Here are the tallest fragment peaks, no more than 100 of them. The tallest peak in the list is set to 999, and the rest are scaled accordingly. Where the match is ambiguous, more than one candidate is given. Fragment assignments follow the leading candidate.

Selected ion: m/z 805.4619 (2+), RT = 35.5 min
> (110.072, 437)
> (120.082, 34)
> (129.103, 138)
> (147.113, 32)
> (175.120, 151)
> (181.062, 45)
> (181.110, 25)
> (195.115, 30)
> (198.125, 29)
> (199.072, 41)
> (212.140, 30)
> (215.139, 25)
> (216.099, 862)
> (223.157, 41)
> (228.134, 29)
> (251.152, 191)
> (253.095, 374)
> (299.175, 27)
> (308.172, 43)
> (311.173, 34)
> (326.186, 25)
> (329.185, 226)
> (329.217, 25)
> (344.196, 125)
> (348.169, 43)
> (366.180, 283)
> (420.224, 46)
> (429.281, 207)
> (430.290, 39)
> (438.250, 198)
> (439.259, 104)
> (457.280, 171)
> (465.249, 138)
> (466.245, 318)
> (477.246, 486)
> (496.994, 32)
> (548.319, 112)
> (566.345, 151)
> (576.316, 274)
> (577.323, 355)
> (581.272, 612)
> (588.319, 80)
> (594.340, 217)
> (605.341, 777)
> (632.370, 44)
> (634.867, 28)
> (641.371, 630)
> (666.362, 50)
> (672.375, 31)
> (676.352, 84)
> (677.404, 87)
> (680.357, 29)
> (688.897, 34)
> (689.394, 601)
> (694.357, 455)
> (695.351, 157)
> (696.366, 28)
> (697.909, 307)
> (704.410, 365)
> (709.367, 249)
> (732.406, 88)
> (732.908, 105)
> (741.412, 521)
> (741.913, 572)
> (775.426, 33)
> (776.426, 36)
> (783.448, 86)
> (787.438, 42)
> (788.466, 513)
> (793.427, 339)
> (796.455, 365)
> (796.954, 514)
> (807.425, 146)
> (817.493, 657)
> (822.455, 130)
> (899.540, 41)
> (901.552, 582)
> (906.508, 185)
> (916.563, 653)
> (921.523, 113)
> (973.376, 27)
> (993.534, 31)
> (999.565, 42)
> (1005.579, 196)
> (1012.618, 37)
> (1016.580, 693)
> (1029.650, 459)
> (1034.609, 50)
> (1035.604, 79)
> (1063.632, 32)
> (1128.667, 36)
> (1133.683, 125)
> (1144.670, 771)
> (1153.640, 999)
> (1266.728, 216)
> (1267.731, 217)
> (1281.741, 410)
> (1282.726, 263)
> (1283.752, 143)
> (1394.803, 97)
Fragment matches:
110.072	immonium H
175.120	y1
198.125	b2-H2O
311.173	int SQI-H2O
326.186	b3-H2O
329.185	int SQI
344.196	b3
366.180	int IHD
420.224	y4
457.280	b4
465.249	int HDIV
466.245	int SQIH
477.246	y5
566.345	a5
576.316	y6
577.323	y11++
594.340	b5
672.375	y7-NH3
688.897	y13-H2O++
689.394	y7
709.367	b6
732.406	y14-H2O++
732.908	y14-H2O++ 13C
741.412	y14++
741.913	y14++ 13C
788.466	y8
796.455	precursor-H2O++
796.954	precursor-NH3++
822.455	b7
901.552	y9
921.523	b8
1016.580	y10
1034.609	b9
1133.683	b10
1153.640	y11
1266.728	y12
1267.731	y12 13C
Interpretation: KSQIHDIVLVGGSTR
Probability correct: 0.99
Modified residues: none
Calculated monoisotopic mass: 1608.8948 Da
Precursor error: +9.0 ppm
From protein: Heat shock cognate 71 kDa protein (HSPA8, P11142)
Position in protein: 328-342
Organism: Homo sapiens
Observed mass: 1608.909 Da

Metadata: This sample is of Homo sapiens origin. The experiment used HCD for fragmentation.